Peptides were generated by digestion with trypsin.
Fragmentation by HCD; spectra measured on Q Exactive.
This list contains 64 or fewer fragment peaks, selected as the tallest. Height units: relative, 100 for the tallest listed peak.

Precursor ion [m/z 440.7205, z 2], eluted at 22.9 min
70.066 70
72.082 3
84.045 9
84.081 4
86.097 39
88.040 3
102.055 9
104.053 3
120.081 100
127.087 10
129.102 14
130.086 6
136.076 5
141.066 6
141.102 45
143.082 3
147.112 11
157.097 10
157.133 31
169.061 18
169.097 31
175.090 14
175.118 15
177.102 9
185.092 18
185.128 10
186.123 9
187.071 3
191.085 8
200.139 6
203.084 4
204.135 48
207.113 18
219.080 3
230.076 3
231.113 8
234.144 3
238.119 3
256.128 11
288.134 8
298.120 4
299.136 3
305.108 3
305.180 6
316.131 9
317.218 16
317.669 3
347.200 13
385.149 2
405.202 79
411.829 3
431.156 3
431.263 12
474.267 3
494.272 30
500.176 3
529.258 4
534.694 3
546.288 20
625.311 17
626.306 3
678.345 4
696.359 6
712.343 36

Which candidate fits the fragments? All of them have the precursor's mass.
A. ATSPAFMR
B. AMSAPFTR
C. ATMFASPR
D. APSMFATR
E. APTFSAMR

Candidate D: APSMFATR.

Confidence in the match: 0.99
Ions assigned: 175.12 y1; 347.20 y3; 494.27 y4; 625.31 y5; 712.34 y6; 405.20 y7^2; 169.10 b2; 256.13 b3; 238.12 b3-H2O; 141.10 a2; 157.10 int PS-CO; 185.09 int PS; 191.09 int SM-CO; 219.08 int SM; 298.12 int PSM-H2O; 316.13 int PSM; 70.07 immonium P; 104.05 immonium M; 120.08 immonium F